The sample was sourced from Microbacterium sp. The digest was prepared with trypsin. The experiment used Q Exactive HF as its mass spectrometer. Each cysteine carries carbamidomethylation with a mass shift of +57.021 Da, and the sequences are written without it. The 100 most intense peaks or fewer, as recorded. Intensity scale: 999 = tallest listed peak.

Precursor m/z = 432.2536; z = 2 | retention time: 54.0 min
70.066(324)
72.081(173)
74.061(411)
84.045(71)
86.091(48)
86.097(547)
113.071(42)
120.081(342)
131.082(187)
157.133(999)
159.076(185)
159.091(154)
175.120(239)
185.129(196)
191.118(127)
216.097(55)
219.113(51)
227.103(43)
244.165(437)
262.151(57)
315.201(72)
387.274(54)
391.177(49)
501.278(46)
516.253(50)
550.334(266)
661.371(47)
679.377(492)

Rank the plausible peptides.
* AIEYLVR 99%

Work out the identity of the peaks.
175.120 y1 | 387.274 y3 | 550.334 y4 | 679.377 y5 | 185.129 b2 | 661.371 y5-H2O | 157.133 a2 | 72.081 V immonium | 84.045 E-H2O immonium | 86.097 L/I immonium

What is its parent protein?
Adenylosuccinate lyase (purB, A0ACD4BAY7, Microbacterium maritypicum), residues 97 to 103 (shared; other genes: 1).

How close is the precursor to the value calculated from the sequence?
By calculation the m/z is 432.2529, which means an error of +1.6 ppm.